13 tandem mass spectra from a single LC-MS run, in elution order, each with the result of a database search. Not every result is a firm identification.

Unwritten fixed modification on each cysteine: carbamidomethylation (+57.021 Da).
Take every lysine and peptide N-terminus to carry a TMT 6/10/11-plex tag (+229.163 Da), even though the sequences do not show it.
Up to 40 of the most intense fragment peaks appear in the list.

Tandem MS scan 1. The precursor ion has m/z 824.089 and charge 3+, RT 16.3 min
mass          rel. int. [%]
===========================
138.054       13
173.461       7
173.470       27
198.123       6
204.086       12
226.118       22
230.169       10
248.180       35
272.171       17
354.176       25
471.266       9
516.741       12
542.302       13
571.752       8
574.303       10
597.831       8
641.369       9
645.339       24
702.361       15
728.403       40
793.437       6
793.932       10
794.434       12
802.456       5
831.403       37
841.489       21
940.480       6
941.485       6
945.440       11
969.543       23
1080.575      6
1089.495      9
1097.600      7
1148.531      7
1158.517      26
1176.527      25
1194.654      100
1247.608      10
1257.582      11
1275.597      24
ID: EASGAGENSGSVPQQISVAAQPR as its M+1 isotope
Match probability: 99%
PTMs: only the fixed ones
Calculated mass: 2468.2458 Da
Ion assignments: {"272.171": "y2", "471.266": "y4", "542.302": "y5", "641.369": "y6", "728.403": "y7", "841.489": "y8", "969.543": "y9", "1097.600": "y10", "1194.654": "y11", "597.831": "y11++", "574.303": "b4", "645.339": "b5", "702.361": "b6", "831.403": "b7", "945.440": "b8", "1089.495": "b10", "1176.527": "b11", "1275.597": "b12", "1080.575": "y10-NH3", "1158.517": "b11-H2O", "1257.582": "b12-H2O", "1148.531": "a11", "1247.608": "a12", "198.123": "int PQ-CO", "226.118": "int PQ", "354.176": "int PQQ", "230.169": "intact tag"}

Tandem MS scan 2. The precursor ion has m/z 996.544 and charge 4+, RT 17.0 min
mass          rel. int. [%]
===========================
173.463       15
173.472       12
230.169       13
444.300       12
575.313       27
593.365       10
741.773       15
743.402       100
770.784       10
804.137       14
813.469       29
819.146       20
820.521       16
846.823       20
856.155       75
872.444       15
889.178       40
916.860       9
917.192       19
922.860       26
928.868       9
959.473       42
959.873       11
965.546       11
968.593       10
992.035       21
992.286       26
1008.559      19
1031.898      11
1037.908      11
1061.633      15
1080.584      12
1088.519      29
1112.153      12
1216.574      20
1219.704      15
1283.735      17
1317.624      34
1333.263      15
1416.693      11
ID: LTPASEKPKPQAWTSQQVTQESEPAPTTTR as its M+1 isotope
Match probability: 99%
PTMs: only the fixed ones
Calculated mass: 3981.1416 Da
Ion assignments: {"575.313": "y5", "743.402": "y7", "872.444": "y8", "959.473": "y9", "1088.519": "y10", "1216.574": "y11", "1317.624": "y12", "1416.693": "y13", "444.300": "b2", "593.365": "b7++", "820.521": "b9++", "968.593": "b12++", "1061.633": "b13++", "1112.153": "b14++", "741.773": "b14+++", "770.784": "b15+++", "1219.704": "b16++", "813.469": "b16+++", "1283.735": "b17++", "856.155": "b17+++", "1333.263": "b18++", "889.178": "b18+++", "922.860": "b19+++", "965.546": "b20+++", "1008.559": "b21+++", "1080.584": "b23+++", "992.035": "parent-NH3++++", "230.169": "intact tag", "992.286": "parent-NH3++++ isotope"}

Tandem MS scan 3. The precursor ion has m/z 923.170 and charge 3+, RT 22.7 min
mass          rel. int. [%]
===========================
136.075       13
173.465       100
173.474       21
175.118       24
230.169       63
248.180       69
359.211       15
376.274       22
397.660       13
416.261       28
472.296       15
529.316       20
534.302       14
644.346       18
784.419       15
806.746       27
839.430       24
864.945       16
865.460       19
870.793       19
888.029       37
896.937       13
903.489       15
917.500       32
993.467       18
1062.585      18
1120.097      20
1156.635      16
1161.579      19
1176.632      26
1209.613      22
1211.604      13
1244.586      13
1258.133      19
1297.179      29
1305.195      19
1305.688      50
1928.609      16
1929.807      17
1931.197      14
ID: ALN[Deamidated]DYADKLDKTEADQIR
Match probability: 70%
Ion assignments: {"175.118": "y1", "416.261": "y3", "888.029": "y11++", "1062.585": "y14++", "1120.097": "y15++", "529.316": "b3", "644.346": "b4", "993.467": "b7", "1176.632": "b15++", "917.500": "parent-NH3+++", "136.075": "Imm-Y", "230.169": "intact tag"}

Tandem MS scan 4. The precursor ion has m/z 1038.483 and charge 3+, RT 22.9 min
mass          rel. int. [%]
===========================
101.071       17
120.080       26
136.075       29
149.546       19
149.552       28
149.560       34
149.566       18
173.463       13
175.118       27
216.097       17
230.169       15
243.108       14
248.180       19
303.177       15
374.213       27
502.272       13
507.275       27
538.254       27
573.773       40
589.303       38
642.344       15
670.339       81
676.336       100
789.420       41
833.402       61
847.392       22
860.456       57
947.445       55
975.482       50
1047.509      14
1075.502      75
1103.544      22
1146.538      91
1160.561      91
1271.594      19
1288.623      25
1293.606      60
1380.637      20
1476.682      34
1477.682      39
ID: YNYYNQAFSQQGMQGQDALSSQAQR as its M+1 isotope
Match probability: 99%
PTMs: only the fixed ones
Calculated mass: 3111.4308 Da
Ion assignments: {"175.118": "y1", "303.177": "y2", "374.213": "y3", "502.272": "y4", "589.303": "y5", "676.336": "y6", "789.420": "y7", "860.456": "y8", "975.482": "y9", "1103.544": "y10", "1160.561": "y11", "1288.623": "y12", "1476.682": "y14", "507.275": "b2", "670.339": "b3", "833.402": "b4", "947.445": "b5", "1075.502": "b6", "1146.538": "b7", "1293.606": "b8", "1380.637": "b9", "1271.594": "y12-NH3", "642.344": "a3", "1047.509": "a6", "216.097": "int SQ", "243.108": "int NQ", "101.071": "Imm-Q", "120.080": "Imm-F", "136.075": "Imm-Y", "230.169": "intact tag", "1477.682": "y14 isotope"}

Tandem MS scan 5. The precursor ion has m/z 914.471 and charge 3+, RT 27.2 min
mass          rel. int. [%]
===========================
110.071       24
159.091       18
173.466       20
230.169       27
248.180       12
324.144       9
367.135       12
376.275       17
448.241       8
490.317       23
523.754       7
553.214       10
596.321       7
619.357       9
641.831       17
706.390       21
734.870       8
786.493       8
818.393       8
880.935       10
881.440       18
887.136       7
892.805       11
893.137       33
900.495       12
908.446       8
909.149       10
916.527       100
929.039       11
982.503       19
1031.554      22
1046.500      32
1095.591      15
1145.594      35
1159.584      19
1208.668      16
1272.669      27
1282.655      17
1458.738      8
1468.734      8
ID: AM[Oxidation]PDGTVEIIWHNDPLSEGGK as its M+1 isotope
Match probability: 99%
PTMs: oxidation on M2
Calculated mass: 2739.3944 Da
Ion assignments: {"376.275": "y1", "490.317": "y3", "619.357": "y4", "706.390": "y5", "916.527": "y7", "1031.554": "y8", "1145.594": "y9", "1282.655": "y10", "641.831": "y10++", "1468.734": "y11", "734.870": "y11++", "448.241": "b2", "818.393": "b6", "1046.500": "b8", "1159.584": "b9", "1272.669": "b10", "1458.738": "b11", "596.321": "b4-CH4SO", "982.503": "b8-CH4SO", "1095.591": "b9-CH4SO", "1208.668": "b10-CH4SO", "892.805": "parent-CH4SO+++", "324.144": "int WH", "367.135": "int HND", "553.214": "int WHND", "110.071": "Imm-H", "159.091": "Imm-W", "230.169": "intact tag", "893.137": "parent-CH4SO+++ isotope"}

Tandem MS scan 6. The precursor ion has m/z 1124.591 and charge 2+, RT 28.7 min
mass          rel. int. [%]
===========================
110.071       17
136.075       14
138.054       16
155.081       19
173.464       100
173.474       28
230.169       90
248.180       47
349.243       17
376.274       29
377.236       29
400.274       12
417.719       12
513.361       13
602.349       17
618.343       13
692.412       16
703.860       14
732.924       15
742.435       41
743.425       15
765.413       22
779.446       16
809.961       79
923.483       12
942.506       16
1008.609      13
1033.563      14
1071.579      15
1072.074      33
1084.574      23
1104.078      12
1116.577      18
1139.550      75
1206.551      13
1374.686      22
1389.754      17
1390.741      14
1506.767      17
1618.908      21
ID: GLINDPDIDN[Deamidated]SFNINK
Match probability: 20%
Not ruled out: GLINDPDIDNSFNIN[Deamidated]K (10%); GLINDPDIDNSFN[Deamidated]INK (10%)
Positional isomers that this scan does not fully resolve.
Ion assignments (top candidate): {"376.274": "y1", "1506.767": "y11", "400.274": "b2", "513.361": "b3", "742.435": "b5", "230.169": "intact tag"}

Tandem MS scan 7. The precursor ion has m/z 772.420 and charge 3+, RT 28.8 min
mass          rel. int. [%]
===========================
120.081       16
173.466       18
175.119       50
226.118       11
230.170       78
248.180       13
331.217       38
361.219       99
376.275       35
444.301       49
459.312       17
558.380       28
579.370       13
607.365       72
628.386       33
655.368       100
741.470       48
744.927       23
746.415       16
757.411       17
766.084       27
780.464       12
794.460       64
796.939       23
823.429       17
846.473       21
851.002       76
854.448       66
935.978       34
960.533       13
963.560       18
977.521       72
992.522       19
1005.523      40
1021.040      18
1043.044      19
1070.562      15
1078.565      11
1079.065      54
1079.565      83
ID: TIYPWDKETVFN[Deamidated]SVR as its M+1 isotope
Match probability: 90%
PTMs: deamidation on N12
Calculated mass: 2313.2411 Da
Ion assignments: {"175.119": "y1", "361.219": "y3", "823.429": "y7", "655.368": "y9++", "854.448": "y12++", "935.978": "y13++", "992.522": "y14++", "331.217": "b1", "444.301": "b2", "607.365": "b3", "1005.523": "b6", "746.415": "b8++", "796.939": "b9++", "846.473": "b10++", "977.521": "b12++", "1021.040": "b13++", "1070.562": "b14++", "579.370": "a3", "766.084": "parent-H2O+++", "120.081": "Imm-F", "230.170": "intact tag"}

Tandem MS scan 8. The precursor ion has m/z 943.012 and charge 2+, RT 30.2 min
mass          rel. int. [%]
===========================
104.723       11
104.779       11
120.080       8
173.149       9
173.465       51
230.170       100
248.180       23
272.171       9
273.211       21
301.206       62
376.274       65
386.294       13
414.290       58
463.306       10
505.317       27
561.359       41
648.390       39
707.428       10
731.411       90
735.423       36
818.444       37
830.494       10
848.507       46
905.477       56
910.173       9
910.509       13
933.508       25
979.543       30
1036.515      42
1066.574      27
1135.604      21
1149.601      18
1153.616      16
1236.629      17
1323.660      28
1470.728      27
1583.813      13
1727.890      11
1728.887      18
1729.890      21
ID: AIFSSLMSSPEEK as its M+1 isotope
Match probability: 99%
PTMs: only the fixed ones
Calculated mass: 1883.0116 Da
Ion assignments: {"376.274": "y1", "505.317": "y2", "731.411": "y4", "818.444": "y5", "905.477": "y6", "1036.515": "y7", "1149.601": "y8", "1236.629": "y9", "1323.660": "y10", "1470.728": "y11", "1583.813": "y12", "301.206": "b1", "414.290": "b2", "561.359": "b3", "648.390": "b4", "735.423": "b5", "848.507": "b6", "979.543": "b7", "1066.574": "b8", "1153.616": "b9", "830.494": "b6-H2O", "1135.604": "b9-H2O", "273.211": "a1", "386.294": "a2", "707.428": "a5", "933.508": "parent-H2O++", "120.080": "Imm-F", "230.170": "intact tag"}

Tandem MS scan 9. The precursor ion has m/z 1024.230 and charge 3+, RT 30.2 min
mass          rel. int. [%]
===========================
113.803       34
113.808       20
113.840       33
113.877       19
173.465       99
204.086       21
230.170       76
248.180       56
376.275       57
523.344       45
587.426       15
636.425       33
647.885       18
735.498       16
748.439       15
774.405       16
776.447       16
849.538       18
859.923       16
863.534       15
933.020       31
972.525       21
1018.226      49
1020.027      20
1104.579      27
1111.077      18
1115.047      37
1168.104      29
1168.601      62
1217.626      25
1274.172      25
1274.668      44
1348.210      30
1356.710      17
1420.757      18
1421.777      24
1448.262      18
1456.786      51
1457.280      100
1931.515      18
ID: KFEFQRPYGSYVMENVLFK as its M+1 isotope
Match probability: 98%
PTMs: only the fixed ones
Calculated mass: 3068.6766 Da
Ion assignments: {"376.275": "y1", "523.344": "y2", "636.425": "y3", "735.498": "y4", "849.538": "y5", "1168.601": "y17++", "587.426": "b1", "863.534": "b3", "647.885": "b6++", "1111.077": "b14++", "1168.104": "b15++", "1217.626": "b16++", "1274.172": "b17++", "972.525": "b12-NH3++", "1018.226": "parent-NH3+++", "230.170": "intact tag", "1274.668": "b17++ isotope"}

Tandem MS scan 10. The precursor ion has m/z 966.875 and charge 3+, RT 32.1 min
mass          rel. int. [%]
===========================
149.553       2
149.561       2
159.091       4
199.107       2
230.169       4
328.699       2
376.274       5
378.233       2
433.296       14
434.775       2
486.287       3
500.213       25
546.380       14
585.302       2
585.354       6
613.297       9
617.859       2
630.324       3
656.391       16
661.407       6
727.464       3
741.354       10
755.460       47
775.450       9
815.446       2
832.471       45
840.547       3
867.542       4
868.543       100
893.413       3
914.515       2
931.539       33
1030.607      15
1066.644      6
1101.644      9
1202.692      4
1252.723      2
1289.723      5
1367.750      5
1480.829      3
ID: AGQVAVIPTWDLQSTAVVGNDLGK as its M+1 isotope
Match probability: 99%
PTMs: only the fixed ones
Calculated mass: 2896.6064 Da
Ion assignments: {"376.274": "y1", "433.296": "y2", "546.380": "y3", "661.407": "y4", "775.450": "y5", "832.471": "y6", "931.539": "y7", "1030.607": "y8", "1101.644": "y9", "1202.692": "y10", "1289.723": "y11", "486.287": "b3", "585.354": "b4", "656.391": "b5", "755.460": "b6", "868.543": "b7", "1066.644": "b9", "1252.723": "b10", "1367.750": "b11", "1480.829": "b12", "815.446": "y6-NH3", "914.515": "y7-NH3", "727.464": "a6", "840.547": "a7", "199.107": "int PT", "500.213": "int PTWD", "613.297": "int PTWDL", "741.354": "int PTWDLQ", "159.091": "Imm-W", "230.169": "intact tag"}

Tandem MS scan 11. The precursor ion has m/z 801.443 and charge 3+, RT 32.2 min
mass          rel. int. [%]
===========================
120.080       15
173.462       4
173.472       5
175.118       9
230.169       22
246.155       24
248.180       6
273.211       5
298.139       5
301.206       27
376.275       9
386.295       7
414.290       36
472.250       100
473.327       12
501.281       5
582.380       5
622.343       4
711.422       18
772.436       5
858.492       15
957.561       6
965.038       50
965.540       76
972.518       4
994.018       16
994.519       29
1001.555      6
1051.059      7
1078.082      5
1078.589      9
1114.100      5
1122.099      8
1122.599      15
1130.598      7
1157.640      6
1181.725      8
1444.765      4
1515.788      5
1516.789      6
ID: ALPAEFVAEIEGKDPEAR as its M+2 isotope
Match probability: 99%
PTMs: only the fixed ones
Calculated mass: 2399.3102 Da
Ion assignments: {"175.118": "y1", "246.155": "y2", "472.250": "y4", "1001.555": "y7", "501.281": "y7++", "1130.598": "y8", "622.343": "y9++", "994.018": "y16++", "301.206": "b1", "414.290": "b2", "582.380": "b4", "711.422": "b5", "858.492": "b6", "957.561": "b7", "1157.640": "b9", "965.038": "b14++", "1078.082": "b16++", "273.211": "a1", "386.295": "a2", "298.139": "int PAE", "120.080": "Imm-F", "230.169": "intact tag", "965.540": "b14++ isotope", "994.519": "y16++ isotope", "1078.589": "b16++ isotope"}

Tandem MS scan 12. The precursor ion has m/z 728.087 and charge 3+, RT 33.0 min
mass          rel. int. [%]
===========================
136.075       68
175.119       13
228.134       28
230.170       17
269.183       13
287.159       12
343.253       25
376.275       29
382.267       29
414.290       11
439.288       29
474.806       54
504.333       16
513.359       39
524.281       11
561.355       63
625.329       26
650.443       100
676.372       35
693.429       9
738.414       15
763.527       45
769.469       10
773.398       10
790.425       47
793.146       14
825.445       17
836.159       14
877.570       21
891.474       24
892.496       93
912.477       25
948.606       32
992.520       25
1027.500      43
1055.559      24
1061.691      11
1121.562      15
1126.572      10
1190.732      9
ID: LPPILNALETTNN[Deamidated]GQK
Match probability: 98%
PTMs: deamidation on N13
Calculated mass: 2181.2411 Da
Ion assignments: {"376.275": "y1", "504.333": "y2", "561.355": "y3", "790.425": "y5", "891.474": "y6", "992.520": "y7", "1121.562": "y8", "343.253": "b1", "650.443": "b4", "763.527": "b5", "877.570": "b6", "948.606": "b7", "1061.691": "b8", "1190.732": "b9", "773.398": "y5-NH3", "228.134": "int LN", "230.170": "intact tag"}

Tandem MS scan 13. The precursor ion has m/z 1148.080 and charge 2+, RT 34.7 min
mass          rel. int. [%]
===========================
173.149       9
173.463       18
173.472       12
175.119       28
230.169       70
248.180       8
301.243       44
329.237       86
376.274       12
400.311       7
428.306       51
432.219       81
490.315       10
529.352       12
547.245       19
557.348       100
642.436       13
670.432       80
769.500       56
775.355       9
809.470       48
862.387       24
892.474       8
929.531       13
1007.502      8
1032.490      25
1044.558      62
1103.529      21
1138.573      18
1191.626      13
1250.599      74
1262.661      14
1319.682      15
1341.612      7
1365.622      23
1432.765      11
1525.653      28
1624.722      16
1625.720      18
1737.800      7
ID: VVELVCDFAGLSVEDQER as its M+1 isotope
Match probability: 99%
PTMs: only the fixed ones
Calculated mass: 2293.1463 Da
Ion assignments: {"175.119": "y1", "432.219": "y3", "547.245": "y4", "775.355": "y6", "862.387": "y7", "1032.490": "y9", "1103.529": "y10", "1250.599": "y11", "1365.622": "y12", "1525.653": "y13", "1624.722": "y14", "1737.800": "y15", "329.237": "b1", "428.306": "b2", "557.348": "b3", "670.432": "b4", "769.500": "b5", "929.531": "b6", "1044.558": "b7", "1191.626": "b8", "1262.661": "b9", "1319.682": "b10", "1432.765": "b11", "301.243": "a1", "400.311": "a2", "529.352": "a3", "642.436": "a4", "1138.573": "parent-H2O++", "230.169": "intact tag", "1625.720": "y14 isotope"}

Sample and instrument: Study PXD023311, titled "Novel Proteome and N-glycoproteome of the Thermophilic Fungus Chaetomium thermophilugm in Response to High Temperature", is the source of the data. Source organism: Thermochaetoides thermophila. Recorded for this sample: strain: CGMCC 3.17990; material: mycelium; medium: CCM medium; time: 3 days growth; temperature: 30, 50 and 55 °C mixed in one TMT set; fraction: 11. The protease here was trypsin. The instrument was Q Exactive Plus, and the fragmentation method was HCD.